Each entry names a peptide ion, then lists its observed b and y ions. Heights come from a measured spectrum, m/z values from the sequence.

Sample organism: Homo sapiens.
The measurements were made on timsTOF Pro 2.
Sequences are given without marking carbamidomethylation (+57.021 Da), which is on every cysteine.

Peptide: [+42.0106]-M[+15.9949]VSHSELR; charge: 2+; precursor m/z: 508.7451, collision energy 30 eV
MZ 288.20; h 49; ion y2
MZ 289.12; h 24; ion b2
MZ 376.15; h 14; ion b3
MZ 417.25; h 10; ion y3
MZ 504.28; h 57; ion y4
MZ 641.34; h 100; ion y5
MZ 728.37; h 38; ion y6
MZ 729.29; h 11; ion b6
MZ 827.44; h 27; ion y7
MZ 842.37; h 14; ion b7

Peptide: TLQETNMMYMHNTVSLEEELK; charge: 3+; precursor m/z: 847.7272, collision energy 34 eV
MZ 343.20; h 37; ion b3
MZ 389.24; h 35; ion y3
MZ 472.24; h 69; ion b4
MZ 573.29; h 100; ion b5
MZ 715.35; h 85; ion y12²⁺
MZ 796.88; h 58; ion y13²⁺
MZ 847.44; h 40; ion y7
MZ 862.41; h 34; ion y14²⁺
MZ 927.93; h 47; ion y15²⁺
MZ 949.41; h 16; ion b8
MZ 984.95; h 21; ion y16²⁺
MZ 1035.47; h 40; ion y17²⁺
MZ 1099.99; h 68; ion y18²⁺
MZ 1164.02; h 82; ion y19²⁺

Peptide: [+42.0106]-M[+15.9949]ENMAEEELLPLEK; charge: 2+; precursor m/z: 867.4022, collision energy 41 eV
MZ 276.16; h 22; ion y2
MZ 319.10; h 21; ion b2
MZ 389.24; h 29; ion y3
MZ 433.14; h 31; ion b3
MZ 486.29; h 85; ion y4
MZ 564.18; h 100; ion b4
MZ 599.38; h 48; ion y5
MZ 635.22; h 26; ion b5
MZ 712.46; h 19; ion y6
MZ 764.26; h 39; ion b6
MZ 841.50; h 18; ion y7
MZ 893.30; h 30; ion b7
MZ 970.55; h 26; ion y8
MZ 1022.34; h 14; ion b8
MZ 1099.59; h 16; ion y9
MZ 1170.63; h 18; ion y10

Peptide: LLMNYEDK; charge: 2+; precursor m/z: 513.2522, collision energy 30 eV
MZ 227.18; h 14; ion b2
MZ 262.14; h 11; ion y2
MZ 391.18; h 28; ion y3
MZ 554.25; h 100; ion y4
MZ 668.29; h 67; ion y5
MZ 799.33; h 73; ion y6
MZ 912.41; h 22; ion y7

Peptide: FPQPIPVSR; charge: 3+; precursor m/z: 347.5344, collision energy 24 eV
MZ 245.13; h 100; ion b2
MZ 262.15; h 45; ion y2
MZ 373.19; h 58; ion b3
MZ 668.41; h 91; ion y6
MZ 796.47; h 47; ion y7

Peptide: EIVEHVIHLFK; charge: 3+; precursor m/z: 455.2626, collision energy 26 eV
MZ 294.18; h 69; ion y2
MZ 407.27; h 25; ion y3
MZ 447.27; h 92; ion y7²⁺
MZ 544.32; h 100; ion y4
MZ 561.33; h 21; ion y9²⁺
MZ 617.87; h 58; ion y10²⁺
MZ 657.41; h 44; ion y5
MZ 756.48; h 52; ion y6

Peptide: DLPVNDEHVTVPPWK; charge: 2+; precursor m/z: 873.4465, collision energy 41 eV
MZ 430.24; h 48; ion y3
MZ 527.30; h 100; ion y4
MZ 626.37; h 93; ion y5
MZ 727.41; h 23; ion y6
MZ 783.35; h 23; ion b7

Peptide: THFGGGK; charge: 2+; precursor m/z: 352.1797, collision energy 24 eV
MZ 204.13; h 6; ion y2
MZ 239.11; h 25; ion b2
MZ 261.16; h 19; ion y3
MZ 318.18; h 67; ion y4
MZ 386.18; h 14; ion b3
MZ 443.20; h 3; ion b4
MZ 465.25; h 100; ion y5
MZ 500.23; h 5; ion b5
MZ 557.25; h 13; ion b6
MZ 602.30; h 9; ion y6

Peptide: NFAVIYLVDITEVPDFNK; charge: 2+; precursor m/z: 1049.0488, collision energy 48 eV
MZ 262.12; h 60; ion b2
MZ 333.16; h 73; ion b3
MZ 432.22; h 77; ion b4
MZ 523.25; h 17; ion y4
MZ 545.31; h 58; ion b5
MZ 620.30; h 100; ion y5
MZ 708.37; h 45; ion b6
MZ 719.37; h 56; ion y6
MZ 821.46; h 32; ion b7
MZ 949.46; h 33; ion y8